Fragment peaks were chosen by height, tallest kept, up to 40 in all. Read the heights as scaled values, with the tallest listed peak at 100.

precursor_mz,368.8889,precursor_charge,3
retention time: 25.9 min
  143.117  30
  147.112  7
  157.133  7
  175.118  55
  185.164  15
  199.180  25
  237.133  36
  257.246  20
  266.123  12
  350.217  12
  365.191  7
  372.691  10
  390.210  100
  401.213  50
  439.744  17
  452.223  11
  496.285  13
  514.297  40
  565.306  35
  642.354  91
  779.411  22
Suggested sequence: ILVHQLPER
Probability: 99%
PTMs: none | Elemental formula: C50H85N15O13 | Theoretical neutral mass: 1103.6451 Da | Precursor error: -0.2 ppm | Bond coverage: 7 of 8 | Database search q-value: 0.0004 | Neutral mass: 1103.645 Da | Residues whose order the peaks leave open: P7-E8
Peak assignments:
mz,ion
175.12,y1
199.18,a2
237.13,internal-VH
266.12,internal-HQ
350.22,internal-LVH
365.19,internal-VHQ
390.21,y6++
401.21,y3
439.74,y7++
496.29,y8++
514.30,y4
642.35,y5
779.41,y6

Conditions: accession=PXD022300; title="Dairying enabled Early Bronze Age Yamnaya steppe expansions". The sample: organism: Homo sapiens; material: dental calculus (ancient). Cleavage enzyme: trypsin. Data acquired on Q Exactive HF.